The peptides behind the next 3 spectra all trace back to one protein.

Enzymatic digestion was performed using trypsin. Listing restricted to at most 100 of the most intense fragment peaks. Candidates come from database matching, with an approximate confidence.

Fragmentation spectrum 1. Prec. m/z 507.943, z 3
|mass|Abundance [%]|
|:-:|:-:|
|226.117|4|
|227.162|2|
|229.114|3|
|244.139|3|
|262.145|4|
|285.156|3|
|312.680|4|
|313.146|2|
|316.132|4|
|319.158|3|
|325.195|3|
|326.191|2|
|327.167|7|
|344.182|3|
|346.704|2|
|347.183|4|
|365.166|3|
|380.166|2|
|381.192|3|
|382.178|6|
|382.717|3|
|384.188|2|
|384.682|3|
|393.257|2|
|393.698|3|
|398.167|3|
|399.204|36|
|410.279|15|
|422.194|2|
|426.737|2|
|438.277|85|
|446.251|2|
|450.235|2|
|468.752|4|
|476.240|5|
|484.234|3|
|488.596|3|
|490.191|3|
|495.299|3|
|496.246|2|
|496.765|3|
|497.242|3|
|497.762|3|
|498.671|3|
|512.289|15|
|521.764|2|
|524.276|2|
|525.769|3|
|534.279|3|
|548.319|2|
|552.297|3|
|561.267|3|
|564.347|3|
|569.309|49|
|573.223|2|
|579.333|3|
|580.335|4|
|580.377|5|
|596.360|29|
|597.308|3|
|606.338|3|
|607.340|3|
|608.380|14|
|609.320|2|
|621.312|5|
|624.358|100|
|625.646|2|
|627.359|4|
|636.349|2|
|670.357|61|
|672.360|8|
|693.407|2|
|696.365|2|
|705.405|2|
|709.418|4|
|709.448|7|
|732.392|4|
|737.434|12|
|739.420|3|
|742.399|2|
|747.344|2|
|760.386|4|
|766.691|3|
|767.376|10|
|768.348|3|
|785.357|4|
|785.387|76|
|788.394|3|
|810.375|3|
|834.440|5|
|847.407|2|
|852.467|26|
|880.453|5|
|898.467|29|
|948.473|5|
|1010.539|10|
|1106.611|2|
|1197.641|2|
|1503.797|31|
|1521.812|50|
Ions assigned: y2 at 262.15, y3 at 399.20, y4 at 512.29, y5 at 569.31, y5²⁺ at 285.16, y6 at 670.36, y7 at 785.39, y8 at 898.47, y10 at 1197.64, b3 at 325.20, b4 at 438.28, b5 at 624.36, b5²⁺ at 312.68, b6 at 737.43, b7 at 852.47, b7²⁺ at 426.74, b9 at 1010.54, y2-H2O at 244.14, y3-H2O at 381.19, y3-NH3 at 382.18, y6-NH3²⁺ at 327.17, y7-H2O at 767.38, y7-NH3 at 768.35, y7-H2O²⁺ at 384.19, y7-NH3²⁺ at 384.68, y8-H2O at 880.45, b5-H2O at 606.34, b5-NH3 at 607.34, b7-H2O at 834.44, b8-NH3²⁺ at 468.75, b9-H2O²⁺ at 496.77, b10-NH3 at 1106.61, a5 at 596.36, a6 at 709.45, p at 1521.81, int PAIWID at 696.37
Rank 1: RPAIWIDTGIHSR
Certainty: 99%
Other possibilities: nothing close

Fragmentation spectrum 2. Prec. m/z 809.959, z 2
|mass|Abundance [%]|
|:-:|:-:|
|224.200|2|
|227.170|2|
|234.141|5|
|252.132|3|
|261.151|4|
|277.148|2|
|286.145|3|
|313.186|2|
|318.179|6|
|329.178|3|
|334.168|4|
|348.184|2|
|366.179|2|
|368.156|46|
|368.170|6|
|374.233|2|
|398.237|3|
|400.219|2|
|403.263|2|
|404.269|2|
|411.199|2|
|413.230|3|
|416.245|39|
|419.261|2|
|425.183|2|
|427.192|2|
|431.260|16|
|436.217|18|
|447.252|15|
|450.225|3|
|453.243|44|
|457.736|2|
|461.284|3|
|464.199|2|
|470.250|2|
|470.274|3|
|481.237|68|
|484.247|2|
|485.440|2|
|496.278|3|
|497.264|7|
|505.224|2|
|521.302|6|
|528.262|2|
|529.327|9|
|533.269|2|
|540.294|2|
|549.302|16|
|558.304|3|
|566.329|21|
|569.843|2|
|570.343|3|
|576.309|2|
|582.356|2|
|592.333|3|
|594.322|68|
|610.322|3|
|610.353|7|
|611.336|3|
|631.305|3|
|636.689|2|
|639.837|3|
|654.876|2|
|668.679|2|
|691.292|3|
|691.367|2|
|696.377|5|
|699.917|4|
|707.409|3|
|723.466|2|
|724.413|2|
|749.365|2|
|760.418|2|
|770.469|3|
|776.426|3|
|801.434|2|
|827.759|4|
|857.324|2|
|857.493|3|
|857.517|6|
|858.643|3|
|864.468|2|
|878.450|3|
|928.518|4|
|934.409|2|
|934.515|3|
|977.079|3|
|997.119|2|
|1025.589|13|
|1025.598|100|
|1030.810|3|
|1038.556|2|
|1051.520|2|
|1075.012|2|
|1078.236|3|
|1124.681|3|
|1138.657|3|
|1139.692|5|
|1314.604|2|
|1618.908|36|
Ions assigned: y4 at 416.25, y5 at 529.33, y7 at 770.47, y8 at 857.52, y9 at 928.52, y10 at 1025.60, y11 at 1138.66, y11²⁺ at 569.84, y13²⁺ at 699.92, b3 at 368.16, b4 at 481.24, b5 at 594.32, b6 at 691.37, y4-H2O at 398.24, b5-H2O at 576.31, a4 at 453.24, a5 at 566.33, p-NH3²⁺ at 801.43, p at 1618.91, int GFL at 318.18, int SQI at 329.18, int GFLL at 431.26, int PASQI at 497.26, int PASQII at 610.35, y11²⁺ 13C at 570.34
Rank 1: YGFLLPASQIIPTAK
Certainty: 99%
Other possibilities: nothing close

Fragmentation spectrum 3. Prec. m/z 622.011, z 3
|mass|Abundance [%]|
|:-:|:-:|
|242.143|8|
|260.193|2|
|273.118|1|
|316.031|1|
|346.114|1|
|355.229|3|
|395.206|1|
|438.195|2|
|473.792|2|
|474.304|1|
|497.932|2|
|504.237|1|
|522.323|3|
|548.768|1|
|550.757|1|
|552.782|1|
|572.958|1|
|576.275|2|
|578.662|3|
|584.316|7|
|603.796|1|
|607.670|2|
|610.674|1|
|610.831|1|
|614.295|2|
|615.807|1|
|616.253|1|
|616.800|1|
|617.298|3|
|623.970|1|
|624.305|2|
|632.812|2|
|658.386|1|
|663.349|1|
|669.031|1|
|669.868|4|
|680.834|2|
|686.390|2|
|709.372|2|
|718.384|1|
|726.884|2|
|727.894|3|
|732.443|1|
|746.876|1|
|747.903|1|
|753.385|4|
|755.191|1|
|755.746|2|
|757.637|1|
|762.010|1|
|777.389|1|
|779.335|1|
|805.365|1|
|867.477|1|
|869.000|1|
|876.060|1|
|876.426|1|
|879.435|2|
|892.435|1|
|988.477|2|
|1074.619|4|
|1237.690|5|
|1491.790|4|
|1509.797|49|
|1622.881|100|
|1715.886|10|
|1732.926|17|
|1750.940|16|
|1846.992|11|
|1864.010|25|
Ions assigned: y2 at 260.19, y4 at 522.32, y9 at 1074.62, y10 at 1237.69, y11²⁺ at 669.87, y12²⁺ at 726.88, y13 at 1509.80, y14 at 1622.88, y15 at 1750.94, y15³⁺ at 584.32, b2 at 242.14, b3 at 355.23, b13²⁺ at 753.39, y10-NH3²⁺ at 610.83, y12-NH3²⁺ at 718.38, y13-H2O at 1491.79, y13-NH3²⁺ at 746.88, y15-H2O at 1732.93, y15-NH3²⁺ at 867.48, b12-NH3²⁺ at 663.35, p at 1864.01, int GNT at 273.12
Rank 1: IQIGNTYEGRPIYVLK
Certainty: 99%
Other possibilities: nothing close

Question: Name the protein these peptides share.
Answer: Carboxypeptidase A1 (CPA1, P15085, Homo sapiens).

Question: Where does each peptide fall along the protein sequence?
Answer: IQIGNTYEGRPIYVLK (146-161), RPAIWIDTGIHSR (169-181), YGFLLPASQIIPTAK (387-401).

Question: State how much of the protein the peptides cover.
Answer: Covered: 44 of 419 residues = 11%.